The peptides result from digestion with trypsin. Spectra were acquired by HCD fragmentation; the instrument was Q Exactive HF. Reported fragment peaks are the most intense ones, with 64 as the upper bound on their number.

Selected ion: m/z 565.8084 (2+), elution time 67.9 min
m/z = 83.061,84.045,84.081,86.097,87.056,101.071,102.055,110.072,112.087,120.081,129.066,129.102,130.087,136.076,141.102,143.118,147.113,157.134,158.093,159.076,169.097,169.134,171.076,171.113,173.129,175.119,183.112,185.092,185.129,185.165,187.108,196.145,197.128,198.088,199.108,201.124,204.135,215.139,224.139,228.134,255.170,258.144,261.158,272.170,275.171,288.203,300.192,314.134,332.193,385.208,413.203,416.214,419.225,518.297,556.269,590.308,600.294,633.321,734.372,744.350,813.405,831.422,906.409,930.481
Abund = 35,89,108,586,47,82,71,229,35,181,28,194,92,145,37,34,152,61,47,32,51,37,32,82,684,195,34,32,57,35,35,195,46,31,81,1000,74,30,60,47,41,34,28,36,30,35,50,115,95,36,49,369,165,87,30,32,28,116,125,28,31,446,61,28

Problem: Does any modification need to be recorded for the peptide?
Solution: No.

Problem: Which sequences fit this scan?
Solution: SLVPTDVSGAGK - 99%

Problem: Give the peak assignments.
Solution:
mz,ion
147.113,y1 +K
204.135,y2 +G
275.171,y3 +A
332.193,y4 +G
419.225,y5 +S
518.297,y6 +V
633.321,y7 +D
734.372,y8 +T
831.422,y9 +P
416.214,y9++
930.481,y10 +V
201.124,b2 +SL
300.192,b3 +V
129.102,y1-H2O
130.087,y1-NH3
187.108,y2-NH3
258.144,y3-NH3
813.405,y9-H2O
183.112,b2-H2O
173.129,a2
101.071,internal GA-CO
129.066,internal GA
169.134,internal VP-CO
171.113,internal PT-CO
197.128,internal VP
199.108,internal PT
314.134,internal PTD
413.203,internal VPTD
84.081,Imm-K-NH3
86.097,Imm-L/I

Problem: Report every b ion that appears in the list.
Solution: b2 and b3.

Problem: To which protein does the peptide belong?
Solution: DeHydrogenases, Short chain (CELE_H04M03.3, Q9TYR0, Caenorhabditis elegans), residues 210 to 221.

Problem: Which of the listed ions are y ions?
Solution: y1, y2, y3, y4, y5, y6, y7, y8, y9 and y10.

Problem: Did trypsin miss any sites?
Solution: No, none.